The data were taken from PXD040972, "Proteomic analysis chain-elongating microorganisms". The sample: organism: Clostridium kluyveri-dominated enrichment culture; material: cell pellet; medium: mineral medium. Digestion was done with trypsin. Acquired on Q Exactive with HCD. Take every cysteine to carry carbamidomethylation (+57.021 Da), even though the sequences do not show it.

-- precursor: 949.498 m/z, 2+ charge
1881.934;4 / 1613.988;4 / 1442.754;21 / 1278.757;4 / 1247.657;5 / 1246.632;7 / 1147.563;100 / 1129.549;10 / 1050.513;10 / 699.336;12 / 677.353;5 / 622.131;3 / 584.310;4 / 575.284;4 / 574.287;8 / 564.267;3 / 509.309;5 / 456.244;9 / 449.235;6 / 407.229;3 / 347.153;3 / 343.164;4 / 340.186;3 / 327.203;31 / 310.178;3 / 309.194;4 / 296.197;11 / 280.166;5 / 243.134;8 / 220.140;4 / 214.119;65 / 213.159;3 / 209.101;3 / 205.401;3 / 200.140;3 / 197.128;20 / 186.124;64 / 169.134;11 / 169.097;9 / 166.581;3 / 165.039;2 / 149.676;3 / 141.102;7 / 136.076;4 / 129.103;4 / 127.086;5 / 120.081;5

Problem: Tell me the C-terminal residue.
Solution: K, lysine.

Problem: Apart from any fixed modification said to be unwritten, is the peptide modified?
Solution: No, nothing to report.

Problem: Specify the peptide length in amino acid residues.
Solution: 17 amino acid residues.

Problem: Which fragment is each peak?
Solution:
y4	449.24
y5	564.27
y6	677.35
y9	1050.51
y10	1147.56
y10++	574.29
y11	1246.63
y13	1442.75
b2	214.12
b3	327.20
b4	456.24
y1-H2O	129.10
y10-H2O	1129.55
b3-H2O	309.19
b3-NH3	310.18
a2	186.12
int. PV-CO	169.13
int. PV	197.13
int. VI	213.16
int. IE	243.13
int. PVV	296.20
int. IEP	340.19
int. PPEFL	584.31
int. PPEFLD	699.34
immonium F	120.08

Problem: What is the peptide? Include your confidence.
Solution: NVIEPVVPPEFLDSNTK (confidence 99%)

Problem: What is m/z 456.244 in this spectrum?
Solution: Ion: b4. m/z: 456.244. Corresponds to the first 4 residues (NVIE), charge 1+.